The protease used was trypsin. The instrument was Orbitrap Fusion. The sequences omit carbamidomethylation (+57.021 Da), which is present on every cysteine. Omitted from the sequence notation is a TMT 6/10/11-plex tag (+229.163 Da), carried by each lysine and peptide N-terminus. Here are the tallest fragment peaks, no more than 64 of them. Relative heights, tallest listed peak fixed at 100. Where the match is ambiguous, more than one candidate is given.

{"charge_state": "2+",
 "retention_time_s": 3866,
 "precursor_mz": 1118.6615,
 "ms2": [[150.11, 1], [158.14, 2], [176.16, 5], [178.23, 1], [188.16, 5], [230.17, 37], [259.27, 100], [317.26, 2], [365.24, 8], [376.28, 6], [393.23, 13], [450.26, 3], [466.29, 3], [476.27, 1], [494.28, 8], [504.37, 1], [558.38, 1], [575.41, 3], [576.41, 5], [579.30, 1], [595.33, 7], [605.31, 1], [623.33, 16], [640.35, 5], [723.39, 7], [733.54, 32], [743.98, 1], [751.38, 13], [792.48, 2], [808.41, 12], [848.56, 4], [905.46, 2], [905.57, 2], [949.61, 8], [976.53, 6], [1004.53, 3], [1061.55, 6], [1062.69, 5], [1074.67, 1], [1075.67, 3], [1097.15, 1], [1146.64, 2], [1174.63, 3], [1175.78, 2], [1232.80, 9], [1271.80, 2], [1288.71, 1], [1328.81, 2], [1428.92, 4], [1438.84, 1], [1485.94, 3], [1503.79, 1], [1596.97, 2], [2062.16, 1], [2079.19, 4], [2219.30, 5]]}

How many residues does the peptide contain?
Peptide length = 14 residues.

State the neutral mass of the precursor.
Using (m/z − 1.00728) × 2, the mass is 2235.308 Da.

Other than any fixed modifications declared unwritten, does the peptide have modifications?
No, none.

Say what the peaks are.
whole tag (230.17), a1 (365.24), y1 (376.28), b1 (393.23), a2 (466.29), b2-H2O (476.27), b2 (494.28), a3 (595.33), b3-H2O (605.31), b3 (623.33), a4 (723.39), y2 (733.54), b4 (751.38), b5 (808.41), y3 (848.56), b6 (905.46), y4 (949.61), a7 (976.53), b7 (1004.53), b8 (1061.55), y5 (1062.69), a9 (1146.64), b9 (1174.63), y6 (1175.78), y7 (1232.80), y9 (1428.92), y10 (1485.94), b12 (1503.79), y11-NH3 (1596.97)

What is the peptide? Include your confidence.
1) YTEQGPVGLLTDKK - 99%

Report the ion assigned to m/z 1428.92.
Assignment for m/z 1428.92: y9, i.e. the last 9 residues (PVGLLTDKK), charge 1+.

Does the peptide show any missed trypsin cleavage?
n = 1; after K13.

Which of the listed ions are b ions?
b1, b2, b3, b4, b5, b6, b7, b8, b9 and b12.

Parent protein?
FMN-dependent NADH:quinone oxidoreductase 2 (azoR2, O32224), residues 127 to 140.